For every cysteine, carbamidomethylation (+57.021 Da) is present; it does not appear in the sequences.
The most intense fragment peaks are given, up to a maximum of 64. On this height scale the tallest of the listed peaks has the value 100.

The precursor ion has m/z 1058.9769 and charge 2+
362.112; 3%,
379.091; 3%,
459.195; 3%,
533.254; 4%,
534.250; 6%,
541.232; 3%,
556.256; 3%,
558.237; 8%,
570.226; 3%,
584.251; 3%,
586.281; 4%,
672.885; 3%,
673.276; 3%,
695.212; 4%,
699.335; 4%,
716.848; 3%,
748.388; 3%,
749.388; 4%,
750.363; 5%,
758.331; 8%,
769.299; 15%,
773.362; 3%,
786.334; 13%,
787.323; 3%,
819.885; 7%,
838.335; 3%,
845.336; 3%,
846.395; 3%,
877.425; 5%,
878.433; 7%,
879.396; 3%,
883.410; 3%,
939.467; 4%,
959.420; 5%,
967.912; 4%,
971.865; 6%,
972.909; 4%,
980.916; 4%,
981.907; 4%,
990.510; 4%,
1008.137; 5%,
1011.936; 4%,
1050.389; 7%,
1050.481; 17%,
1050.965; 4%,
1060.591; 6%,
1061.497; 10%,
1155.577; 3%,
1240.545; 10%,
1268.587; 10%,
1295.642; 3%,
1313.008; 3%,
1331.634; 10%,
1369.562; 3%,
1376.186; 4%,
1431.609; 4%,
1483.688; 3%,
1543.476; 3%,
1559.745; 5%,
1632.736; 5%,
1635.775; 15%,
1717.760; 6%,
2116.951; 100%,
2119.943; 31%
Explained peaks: y5 (534.250), b5 (558.237), y7 (748.388), a8 (758.331), b8-NH3 (769.299), b8 (786.334), y8 (877.425), y9 (990.510), precursor-NH3 2+ (1050.481), b12 (1240.545), y12 (1331.634), b13 (1369.562), y15 (1559.745), precursor (2116.951)
Suggested sequence: AIEDEGGNPDEIEITSEGNK
Posterior probability: 90%
Formula: C86H137N23O39
Calculated monoisotopic mass: 2115.9444 Da
Matched intensity: 45%
Protein match: Scaffold attachment factor B1 (SAFB, Q15424)
Measured neutral mass: 2115.939 Da

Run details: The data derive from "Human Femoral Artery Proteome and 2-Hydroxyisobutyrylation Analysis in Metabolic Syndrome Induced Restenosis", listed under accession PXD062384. Organism(s): Homo sapiens. Enzyme: trypsin. Measurements were performed with timsTOF Pro as the instrument. Charge deconvolution was applied to those fragments whose charge was readable.